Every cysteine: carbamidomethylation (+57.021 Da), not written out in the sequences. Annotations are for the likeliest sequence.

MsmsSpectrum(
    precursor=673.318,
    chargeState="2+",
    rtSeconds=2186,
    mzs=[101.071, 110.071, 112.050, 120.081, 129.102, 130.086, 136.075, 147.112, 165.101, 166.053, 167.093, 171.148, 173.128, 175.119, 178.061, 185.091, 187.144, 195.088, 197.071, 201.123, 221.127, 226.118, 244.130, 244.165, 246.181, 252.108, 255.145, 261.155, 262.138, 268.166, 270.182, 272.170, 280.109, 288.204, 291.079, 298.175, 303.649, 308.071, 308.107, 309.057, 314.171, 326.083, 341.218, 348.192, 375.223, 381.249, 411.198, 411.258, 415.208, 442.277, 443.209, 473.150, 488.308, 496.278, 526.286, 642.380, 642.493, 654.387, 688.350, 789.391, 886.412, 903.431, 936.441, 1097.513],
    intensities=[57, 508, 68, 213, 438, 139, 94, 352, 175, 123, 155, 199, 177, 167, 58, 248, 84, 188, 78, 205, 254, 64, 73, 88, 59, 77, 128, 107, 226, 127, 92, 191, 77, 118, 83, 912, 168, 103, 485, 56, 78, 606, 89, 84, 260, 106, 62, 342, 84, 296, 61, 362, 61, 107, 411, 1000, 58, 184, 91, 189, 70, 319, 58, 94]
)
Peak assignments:
175.119 y1 +R
272.170 y2 +P
442.277 y4 +AV
688.350 y6 +MD
789.391 y7 +T
903.431 y8 +N
1097.513 y10 +GH
443.209 b4
255.145 y2-NH3
886.412 y8-NH3
221.127 a2
415.208 a4
268.166 int. AVP
110.071 imm H
120.081 imm F
Proposed sequence: TFGHNTMDAVPR
How sure: 99%
Other candidates: none found
Chemical formula: C57H88N18O18S
Theoretical neutral mass: 1344.6245 Da
Explained intensity: 23%
Bonds covered: 7 of 11
Source protein: Solute carrier family 12 member 2 (SLC12A2, P55011)
Residues: 212-223
Taxon: Homo sapiens

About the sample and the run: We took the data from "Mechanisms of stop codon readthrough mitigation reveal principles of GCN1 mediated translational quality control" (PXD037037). Species in the dataset: Caenorhabditis elegans and Homo sapiens. The protease used was trypsin. Peptides were fragmented with HCD and the spectra were recorded on Q Exactive HF.